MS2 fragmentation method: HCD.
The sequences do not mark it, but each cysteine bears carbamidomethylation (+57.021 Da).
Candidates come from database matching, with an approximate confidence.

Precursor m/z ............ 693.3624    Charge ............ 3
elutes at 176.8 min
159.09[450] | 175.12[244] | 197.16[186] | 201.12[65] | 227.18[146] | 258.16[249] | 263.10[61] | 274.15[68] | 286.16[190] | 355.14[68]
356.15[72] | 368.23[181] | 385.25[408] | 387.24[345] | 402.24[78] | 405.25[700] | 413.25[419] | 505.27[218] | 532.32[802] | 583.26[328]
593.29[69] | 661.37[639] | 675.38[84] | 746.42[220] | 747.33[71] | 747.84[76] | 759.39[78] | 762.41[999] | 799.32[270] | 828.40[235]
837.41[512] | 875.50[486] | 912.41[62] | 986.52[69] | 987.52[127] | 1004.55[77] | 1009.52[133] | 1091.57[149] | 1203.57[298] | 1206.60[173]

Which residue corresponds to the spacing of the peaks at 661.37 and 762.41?
Gap 101.04: threonine (T), residue mass 101.05.

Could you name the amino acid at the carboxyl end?
R (arginine).

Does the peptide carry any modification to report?
The answer is no.

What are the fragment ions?
y1+ +R = 175.12; y3+ +PL = 385.25; y4+ +F = 532.32; y5+ +E = 661.37; y6+ +T = 762.41; y7+ +L = 875.50; y8+ +E = 1004.55; y9+ +S = 1091.57; y10+ +D = 1206.60; y14++ = 837.41; b3+ +KYI = 405.25; b6+ +PPC = 759.39; b10+ = 1203.57; y3-NH3+ = 368.23; y8-H2O+ = 986.52; y8-NH3+ = 987.52; y14-H2O++ = 828.40; b2-H2O+ = 274.15; b3-H2O+ = 387.24; b10-H2O++ = 593.29; internal PPC = 355.14; internal PPCLD = 583.26

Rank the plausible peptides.
KYIPPCLDSELTEFPLR
Certainty: 99%

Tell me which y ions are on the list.
y1, y3, y4, y5, y6, y7, y8, y9, y10 and y14.

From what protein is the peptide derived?
SPARC (SPARC, P09486), residues 150 to 166.

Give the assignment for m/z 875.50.
You are looking at y7+ at m/z 875.50, which corresponds to the last 7 residues (LTEFPLR), charge 1+.